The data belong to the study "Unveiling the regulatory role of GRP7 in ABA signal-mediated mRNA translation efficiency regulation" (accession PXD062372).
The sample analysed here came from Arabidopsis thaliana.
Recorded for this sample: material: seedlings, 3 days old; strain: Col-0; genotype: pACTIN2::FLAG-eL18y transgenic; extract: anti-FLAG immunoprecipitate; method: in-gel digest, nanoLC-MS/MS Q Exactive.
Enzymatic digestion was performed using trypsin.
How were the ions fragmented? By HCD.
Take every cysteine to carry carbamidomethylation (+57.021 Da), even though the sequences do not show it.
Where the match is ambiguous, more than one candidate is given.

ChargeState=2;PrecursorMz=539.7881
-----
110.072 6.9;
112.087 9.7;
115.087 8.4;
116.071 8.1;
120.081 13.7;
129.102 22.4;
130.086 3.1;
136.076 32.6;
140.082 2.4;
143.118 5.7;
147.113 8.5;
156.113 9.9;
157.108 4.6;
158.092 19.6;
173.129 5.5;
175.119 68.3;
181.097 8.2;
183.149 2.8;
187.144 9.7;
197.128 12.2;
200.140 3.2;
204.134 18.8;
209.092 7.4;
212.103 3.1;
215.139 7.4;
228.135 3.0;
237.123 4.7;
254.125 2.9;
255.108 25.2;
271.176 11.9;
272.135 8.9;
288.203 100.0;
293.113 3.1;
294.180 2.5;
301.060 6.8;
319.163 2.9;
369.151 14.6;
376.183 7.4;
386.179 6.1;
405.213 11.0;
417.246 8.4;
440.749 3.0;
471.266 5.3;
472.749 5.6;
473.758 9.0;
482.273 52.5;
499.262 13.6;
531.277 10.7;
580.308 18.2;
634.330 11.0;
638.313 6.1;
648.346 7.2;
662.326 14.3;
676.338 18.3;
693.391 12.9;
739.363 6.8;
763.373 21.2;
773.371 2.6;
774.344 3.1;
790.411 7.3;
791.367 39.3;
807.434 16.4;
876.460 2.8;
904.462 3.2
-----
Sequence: DRNLYELR (90%)
Modifications: none
Molecular formula: C46H75N15O15
Mass error: +4.6 ppm
Matched intensity: 69%
Measured neutral mass: 1077.562 Da
Residues whose order the peaks leave open: none
Peak labels:
-----
110.072 6.9 n/a;
112.087 9.7 Imm-R-NH3;
115.087 8.4 n/a;
116.071 8.1 n/a;
120.081 13.7 n/a;
129.102 22.4 n/a;
130.086 3.1 n/a;
136.076 32.6 Imm-Y;
140.082 2.4 n/a;
143.118 5.7 n/a;
147.113 8.5 n/a;
156.113 9.9 n/a;
157.108 4.6 y1-H2O;
158.092 19.6 y1-NH3;
173.129 5.5 n/a;
175.119 68.3 y1;
181.097 8.2 n/a;
183.149 2.8 n/a;
187.144 9.7 n/a;
197.128 12.2 n/a;
200.140 3.2 internal NL-CO;
204.134 18.8 n/a;
209.092 7.4 n/a;
212.103 3.1 n/a;
215.139 7.4 n/a;
228.135 3.0 internal NL;
237.123 4.7 n/a;
254.125 2.9 b2-H2O;
255.108 25.2 b2-NH3;
271.176 11.9 y2-NH3;
272.135 8.9 b2;
288.203 100.0 y2;
293.113 3.1 internal YE;
294.180 2.5 n/a;
301.060 6.8 n/a;
319.163 2.9 n/a;
369.151 14.6 b3-NH3;
376.183 7.4 n/a;
386.179 6.1 b3;
405.213 11.0 n/a;
417.246 8.4 y3;
440.749 3.0 n/a;
471.266 5.3 a4;
472.749 5.6 n/a;
473.758 9.0 y7-NH3++;
482.273 52.5 y7++;
499.262 13.6 b4;
531.277 10.7 precursor-NH3++;
580.308 18.2 y4;
634.330 11.0 a5;
638.313 6.1 n/a;
648.346 7.2 n/a;
662.326 14.3 b5;
676.338 18.3 n/a;
693.391 12.9 y5;
739.363 6.8 n/a;
763.373 21.2 a6;
773.371 2.6 n/a;
774.344 3.1 b6-NH3;
790.411 7.3 y6-NH3;
791.367 39.3 b6;
807.434 16.4 y6;
876.460 2.8 n/a;
904.462 3.2 n/a
-----